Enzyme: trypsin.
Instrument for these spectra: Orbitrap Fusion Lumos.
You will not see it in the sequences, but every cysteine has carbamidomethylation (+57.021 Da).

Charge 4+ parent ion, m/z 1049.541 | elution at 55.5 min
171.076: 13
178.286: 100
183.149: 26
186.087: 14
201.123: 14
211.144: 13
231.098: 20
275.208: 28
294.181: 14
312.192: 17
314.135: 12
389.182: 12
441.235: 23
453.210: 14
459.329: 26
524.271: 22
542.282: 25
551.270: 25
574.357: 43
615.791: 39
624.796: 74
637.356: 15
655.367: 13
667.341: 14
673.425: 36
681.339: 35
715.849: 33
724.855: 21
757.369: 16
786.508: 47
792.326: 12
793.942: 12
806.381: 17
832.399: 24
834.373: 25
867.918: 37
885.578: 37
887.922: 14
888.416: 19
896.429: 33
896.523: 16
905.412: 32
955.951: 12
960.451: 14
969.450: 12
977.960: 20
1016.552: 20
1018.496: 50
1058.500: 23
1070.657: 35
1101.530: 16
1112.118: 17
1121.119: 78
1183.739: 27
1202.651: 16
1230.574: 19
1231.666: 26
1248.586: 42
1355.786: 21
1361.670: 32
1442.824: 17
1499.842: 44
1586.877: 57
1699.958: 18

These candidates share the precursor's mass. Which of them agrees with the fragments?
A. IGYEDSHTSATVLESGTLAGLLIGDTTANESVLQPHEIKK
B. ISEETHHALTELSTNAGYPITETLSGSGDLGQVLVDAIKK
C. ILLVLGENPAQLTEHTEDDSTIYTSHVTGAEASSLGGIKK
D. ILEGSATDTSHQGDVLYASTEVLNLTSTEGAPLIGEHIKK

The answer is ISEETHHALTELSTNAGYPITETLSGSGDLGQVLVDAIKK, option B.

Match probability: 0.99
Peak annotations: 183.149 = internal PI-CO; 186.087 = internal NA; 201.123 = b2; 211.144 = internal PI; 231.098 = internal ET; 275.208 = y2; 294.181 = internal PIT-H2O; 312.192 = internal PIT; 389.182 = internal AGYP; 441.235 = internal PITE; 453.210 = b8(2+); 459.329 = y4; 542.282 = internal PITET; 551.270 = b10-H2O(2+); 574.357 = y5; 615.791 = b11-H2O(2+); 624.796 = b11(2+); 655.367 = internal PITETL; 673.425 = y6; 681.339 = b12(2+); 715.849 = b13-H2O(2+); 724.855 = b13(2+); 786.508 = y7; 793.942 = y16(2+); 806.381 = a7; 832.399 = b15(2+); 834.373 = b7; 867.918 = b16(2+); 885.578 = y8; 887.922 = b17-NH3(2+); 896.429 = b17(2+); 905.412 = b8; 969.450 = b18-NH3(2+); 977.960 = b18(2+); 1018.496 = b9; 1070.657 = y10; 1101.530 = b10-H2O; 1112.118 = y22-H2O(2+); 1121.119 = y22(2+); 1183.739 = y11; 1202.651 = y23(2+); 1230.574 = b11-H2O; 1248.586 = b11; 1355.786 = y13; 1361.670 = b12; 1442.824 = y14; 1499.842 = y15; 1586.877 = y16; 1699.958 = y17